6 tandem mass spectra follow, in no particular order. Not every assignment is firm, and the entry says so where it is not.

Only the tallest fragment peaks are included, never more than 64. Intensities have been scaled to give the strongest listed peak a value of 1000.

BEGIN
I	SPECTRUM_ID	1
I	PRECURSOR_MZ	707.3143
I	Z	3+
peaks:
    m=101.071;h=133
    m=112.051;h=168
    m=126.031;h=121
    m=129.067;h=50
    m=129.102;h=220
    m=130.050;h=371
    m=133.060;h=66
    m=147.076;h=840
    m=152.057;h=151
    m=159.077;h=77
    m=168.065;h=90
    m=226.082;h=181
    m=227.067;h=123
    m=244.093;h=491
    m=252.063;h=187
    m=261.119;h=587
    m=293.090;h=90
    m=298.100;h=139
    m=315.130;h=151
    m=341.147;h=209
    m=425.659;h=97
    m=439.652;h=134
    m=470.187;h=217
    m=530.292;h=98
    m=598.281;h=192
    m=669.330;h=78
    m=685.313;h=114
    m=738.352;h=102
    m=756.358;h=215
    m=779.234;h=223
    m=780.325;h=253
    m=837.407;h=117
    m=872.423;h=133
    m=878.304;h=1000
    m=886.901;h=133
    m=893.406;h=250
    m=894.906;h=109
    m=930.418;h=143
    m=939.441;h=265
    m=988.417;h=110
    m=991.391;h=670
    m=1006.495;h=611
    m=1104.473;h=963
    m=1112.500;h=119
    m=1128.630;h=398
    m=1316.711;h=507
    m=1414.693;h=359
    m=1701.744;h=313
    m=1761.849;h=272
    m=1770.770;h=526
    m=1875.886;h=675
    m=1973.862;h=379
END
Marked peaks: 147.076 y1; 261.119 y2; 779.234 b7; 878.304 b8; 439.652 b8^2; 991.391 b9; 1104.473 b10; 1701.744 b15; 894.906 b16^2; 930.418 b17^2; 1973.862 b18; 129.067 y1-H2O; 130.050 y1-NH3; 244.093 y2-NH3; 315.130 y3-NH3; 780.325 b8-H3PO4; 893.406 b9-H3PO4; 1006.495 b10-H3PO4; 1770.770 b16-H2O; 1761.849 b17-H3PO4; 1875.886 b18-H3PO4; 159.077 int(SA); 341.147 int(PNE); 470.187 int(PNEE); 101.071 imm Q
Rank 1: S(+79.97)SGSHDQVIIKPNEESANQ
P(correct): 0.35
Next best: SS(+79.97)GSHDQVIIKPNEESANQ [0.30]; SSGS(+79.97)HDQVIIKPNEESANQ [0.25]

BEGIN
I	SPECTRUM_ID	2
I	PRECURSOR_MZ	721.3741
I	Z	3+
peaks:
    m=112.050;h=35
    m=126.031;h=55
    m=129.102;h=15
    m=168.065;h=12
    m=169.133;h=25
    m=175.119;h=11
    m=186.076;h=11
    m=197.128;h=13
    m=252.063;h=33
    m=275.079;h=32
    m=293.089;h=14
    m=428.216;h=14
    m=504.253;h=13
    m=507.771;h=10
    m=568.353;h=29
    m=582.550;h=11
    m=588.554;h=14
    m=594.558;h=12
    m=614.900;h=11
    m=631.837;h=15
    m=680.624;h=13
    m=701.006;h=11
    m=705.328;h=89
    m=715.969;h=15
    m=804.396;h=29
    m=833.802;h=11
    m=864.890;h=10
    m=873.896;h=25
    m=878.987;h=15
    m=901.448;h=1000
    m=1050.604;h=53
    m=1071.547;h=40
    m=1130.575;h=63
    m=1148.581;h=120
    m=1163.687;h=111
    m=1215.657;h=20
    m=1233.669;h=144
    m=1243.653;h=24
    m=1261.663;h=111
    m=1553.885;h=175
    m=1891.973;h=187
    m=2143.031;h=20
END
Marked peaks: 175.119 y1; 504.253 y4; 705.328 y6; 804.396 y7; 901.448 y8; 507.771 y9^2; 1071.547 y10; 1148.581 b11; 1261.663 b12; 1050.604 b11-H3PO4; 1130.575 b11-H2O; 1163.687 b12-H3PO4; 1243.653 b12-H2O; 1233.669 a12; 169.133 int(PV-CO); 197.128 int(PV)
Rank 1: RAKS(+79.97)PILSGTGIPVNSTNNR
P(correct): 0.65
Next best: RAKSPILS(+79.97)GTGIPVNSTNNR [0.25]

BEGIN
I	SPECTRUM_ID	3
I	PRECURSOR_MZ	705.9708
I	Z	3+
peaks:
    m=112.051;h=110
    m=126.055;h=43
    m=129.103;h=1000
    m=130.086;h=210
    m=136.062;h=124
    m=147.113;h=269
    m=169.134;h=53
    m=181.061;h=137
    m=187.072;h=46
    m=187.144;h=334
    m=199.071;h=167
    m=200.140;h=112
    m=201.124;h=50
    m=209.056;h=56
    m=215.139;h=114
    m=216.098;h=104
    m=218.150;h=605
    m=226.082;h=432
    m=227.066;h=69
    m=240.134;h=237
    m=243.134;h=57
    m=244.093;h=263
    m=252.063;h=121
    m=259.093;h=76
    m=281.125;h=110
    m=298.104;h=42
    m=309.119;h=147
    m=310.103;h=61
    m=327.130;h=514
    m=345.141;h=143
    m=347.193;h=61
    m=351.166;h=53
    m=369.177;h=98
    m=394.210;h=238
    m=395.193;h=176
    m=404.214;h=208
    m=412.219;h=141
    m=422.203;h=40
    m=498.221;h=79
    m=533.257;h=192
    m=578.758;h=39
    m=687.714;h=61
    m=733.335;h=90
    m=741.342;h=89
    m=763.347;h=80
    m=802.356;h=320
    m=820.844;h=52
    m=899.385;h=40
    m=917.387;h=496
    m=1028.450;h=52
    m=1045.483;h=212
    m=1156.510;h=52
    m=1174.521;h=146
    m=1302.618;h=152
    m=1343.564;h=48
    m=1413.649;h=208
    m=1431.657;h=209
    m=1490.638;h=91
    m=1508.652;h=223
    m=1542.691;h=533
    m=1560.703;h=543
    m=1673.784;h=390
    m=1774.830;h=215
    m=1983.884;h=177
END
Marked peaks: 147.113 y1; 218.150 y2; 347.193 y3; 404.214 y4; 533.257 y5; 733.335 y7; 244.093 b2; 345.141 b3; 129.103 y1-H2O; 130.086 y1-NH3; 200.140 y2-H2O; 201.124 y2-NH3; 802.356 y8-H3PO4; 917.387 y9-H3PO4; 1045.483 y10-H3PO4; 1174.521 y11-H3PO4; 1302.618 y12-H3PO4; 1431.657 y13-H3PO4; 1560.703 y14-H3PO4; 820.844 y14-H2O^2; 1673.784 y15-H3PO4; 1774.830 y16-H3PO4; 226.082 b2-H2O; 227.066 b2-NH3; 327.130 b3-H2O; 216.098 a2; 187.072 int(EG); 187.144 int(TI-CO); 215.139 int(TI); 243.134 int(IE); 259.093 int(EE)
Rank 1: ENTIEEKEKDS(+79.97)AEEGEAK
P(correct): 0.99

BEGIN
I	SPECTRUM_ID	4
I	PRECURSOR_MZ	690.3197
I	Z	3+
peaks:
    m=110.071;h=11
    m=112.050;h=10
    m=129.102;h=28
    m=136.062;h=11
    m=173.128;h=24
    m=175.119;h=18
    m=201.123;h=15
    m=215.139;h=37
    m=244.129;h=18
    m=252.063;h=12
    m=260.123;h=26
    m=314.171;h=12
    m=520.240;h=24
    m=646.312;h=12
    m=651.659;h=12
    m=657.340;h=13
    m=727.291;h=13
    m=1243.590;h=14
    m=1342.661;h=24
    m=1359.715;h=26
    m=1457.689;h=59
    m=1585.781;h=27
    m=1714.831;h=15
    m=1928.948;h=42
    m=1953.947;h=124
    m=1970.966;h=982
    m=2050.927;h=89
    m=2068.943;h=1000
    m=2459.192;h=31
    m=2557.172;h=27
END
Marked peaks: 175.119 y1; 1243.590 y9; 1342.661 y10; 1457.689 y11; 1585.781 y12; 1714.831 y13; 727.291 b6; 2068.943 prec
Rank 1: (-17.03)-QNEEKDVY(+79.97)RPSSLRER
P(correct): 0.45
Next best: (-17.03)-QNEEKDVYRPSS(+79.97)LRER [0.20]; (-17.03)-QNEEKDVYRPS(+79.97)SLRER [0.20]

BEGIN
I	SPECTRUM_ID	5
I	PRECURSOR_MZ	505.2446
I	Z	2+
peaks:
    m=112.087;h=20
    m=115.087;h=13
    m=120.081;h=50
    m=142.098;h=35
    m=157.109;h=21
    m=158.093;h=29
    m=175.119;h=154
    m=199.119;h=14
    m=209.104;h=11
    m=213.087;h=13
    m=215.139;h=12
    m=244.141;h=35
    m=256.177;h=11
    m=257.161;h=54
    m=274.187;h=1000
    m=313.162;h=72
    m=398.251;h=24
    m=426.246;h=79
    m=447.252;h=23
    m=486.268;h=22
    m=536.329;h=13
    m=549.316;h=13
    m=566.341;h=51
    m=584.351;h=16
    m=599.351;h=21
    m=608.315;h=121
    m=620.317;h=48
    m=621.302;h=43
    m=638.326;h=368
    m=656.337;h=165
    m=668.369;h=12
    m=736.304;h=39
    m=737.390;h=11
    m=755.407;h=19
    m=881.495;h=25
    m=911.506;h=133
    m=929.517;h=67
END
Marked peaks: 175.119 y1; 274.187 y2; 486.268 y4; 599.351 y5; 244.141 b2; 736.304 b6; 157.109 y1-H2O; 158.093 y1-NH3; 256.177 y2-H2O; 257.161 y2-NH3; 668.369 y6-H3PO4; 755.407 y7-H3PO4; 313.162 b3-H3PO4; 426.246 b4-H3PO4; 638.326 b6-H3PO4; 737.390 b7-H3PO4; 213.087 int(PD); 112.087 imm R-NH3
Rank 1: RSS(+79.97)LPDVR
P(correct): 0.98

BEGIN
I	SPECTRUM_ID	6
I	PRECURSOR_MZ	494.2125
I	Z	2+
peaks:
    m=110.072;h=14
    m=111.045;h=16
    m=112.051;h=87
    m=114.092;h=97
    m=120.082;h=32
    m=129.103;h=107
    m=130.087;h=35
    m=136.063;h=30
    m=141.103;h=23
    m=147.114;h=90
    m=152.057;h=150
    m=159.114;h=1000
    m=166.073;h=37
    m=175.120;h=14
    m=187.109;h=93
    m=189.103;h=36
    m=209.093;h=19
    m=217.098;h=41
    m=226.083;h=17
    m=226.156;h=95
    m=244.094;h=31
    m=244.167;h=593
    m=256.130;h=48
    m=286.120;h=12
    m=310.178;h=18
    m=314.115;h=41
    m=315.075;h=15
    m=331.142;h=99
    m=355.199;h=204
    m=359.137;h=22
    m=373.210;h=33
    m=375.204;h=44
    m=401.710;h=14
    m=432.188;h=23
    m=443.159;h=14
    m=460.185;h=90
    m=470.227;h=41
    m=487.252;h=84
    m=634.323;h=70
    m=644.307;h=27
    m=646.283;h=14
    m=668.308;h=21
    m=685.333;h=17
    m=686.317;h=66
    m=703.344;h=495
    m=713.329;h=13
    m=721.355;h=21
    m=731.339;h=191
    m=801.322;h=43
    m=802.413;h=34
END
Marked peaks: 147.114 y1; 244.167 y2; 373.210 y3; 487.252 y4; 634.323 y5; 801.322 y6; 187.109 b2; 129.103 y1-H2O; 130.087 y1-NH3; 226.156 y2-H2O; 355.199 y3-H2O; 470.227 y4-NH3; 703.344 y6-H3PO4; 802.413 y7-H3PO4; 401.710 y7-H3PO4^2; 256.130 b3-H3PO4; 646.283 b6-H3PO4; 159.114 a2; 226.083 int(NE-H2O); 244.094 int(NE); 315.075 int(S(+79.97)F); 120.082 imm F
Rank 1: SVS(+79.97)FNEPK
P(correct): 0.99

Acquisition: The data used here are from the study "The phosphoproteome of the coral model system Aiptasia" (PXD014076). Sample from Exaiptasia diaphana. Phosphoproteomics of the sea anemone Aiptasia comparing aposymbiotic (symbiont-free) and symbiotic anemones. The protease used was trypsin. Where isotope peaks gave a fragment's charge, it was converted to its singly charged m/z.